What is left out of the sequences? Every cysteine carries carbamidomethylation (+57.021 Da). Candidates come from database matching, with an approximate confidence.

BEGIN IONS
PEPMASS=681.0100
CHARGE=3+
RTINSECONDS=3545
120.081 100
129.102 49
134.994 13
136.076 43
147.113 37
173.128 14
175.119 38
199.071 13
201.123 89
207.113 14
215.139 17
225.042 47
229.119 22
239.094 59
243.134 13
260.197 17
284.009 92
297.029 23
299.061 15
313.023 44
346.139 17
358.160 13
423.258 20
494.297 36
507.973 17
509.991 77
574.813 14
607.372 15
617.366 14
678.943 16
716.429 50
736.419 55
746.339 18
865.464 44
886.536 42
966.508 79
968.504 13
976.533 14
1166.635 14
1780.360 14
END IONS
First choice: DLEM(ox)QIESLTEELAYLK
Confidence: 99%
PTMs: oxidation on M4 | Elemental formula: C89H145N19O33S | Monoisotopic mass: 2039.9973 Da | Mass error: +5.3 ppm | Bonds covered: 12 of 16 | Taxon: Homo sapiens | Observed mass: 2040.008 Da | Residues whose order the peaks leave open: D1-L2, M4-I6, S8-L9
Explained peaks: 129.10 y1-H2O | 136.08 immonium Y | 147.11 y1 | 201.12 a2 | 229.12 b2 | 260.20 y2 | 358.16 b3 | 423.26 y3 | 494.30 y4 | 574.81 y10-H2O^2+ | 607.37 y5 | 736.42 y6 | 746.34 b6 | 865.46 y7 | 966.51 y8 | 1166.64 y10

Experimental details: The sample analysed here came from Homo sapiens. Tandem mass spectra were obtained by HCD.